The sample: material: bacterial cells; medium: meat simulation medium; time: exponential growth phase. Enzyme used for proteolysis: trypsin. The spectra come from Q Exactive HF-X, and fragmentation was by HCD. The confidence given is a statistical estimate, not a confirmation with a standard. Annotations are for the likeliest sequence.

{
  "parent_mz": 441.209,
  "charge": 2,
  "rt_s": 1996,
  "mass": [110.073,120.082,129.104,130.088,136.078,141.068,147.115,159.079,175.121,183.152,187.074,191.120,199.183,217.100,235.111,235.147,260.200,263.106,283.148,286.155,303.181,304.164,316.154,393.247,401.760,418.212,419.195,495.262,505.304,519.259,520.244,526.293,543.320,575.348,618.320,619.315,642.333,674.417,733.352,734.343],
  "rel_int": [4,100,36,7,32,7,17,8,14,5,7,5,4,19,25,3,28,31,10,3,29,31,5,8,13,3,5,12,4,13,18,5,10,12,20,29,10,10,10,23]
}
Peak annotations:
immonium F 120.082
y1+ 175.121
a2+ 235.111
b2+ 263.106
y2-H2O+ 286.155
y2+ 304.164
int. DVT 316.154
y3+ 419.195
y4+ 520.244
y5+ 619.315
y6+ 734.343
Suggested sequence: FDVTDQ[+0.9840]R (0.90)
Modified residues: deamidation on Q6; Intensity explained: 45%; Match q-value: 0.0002; Measured neutral mass: 880.403 Da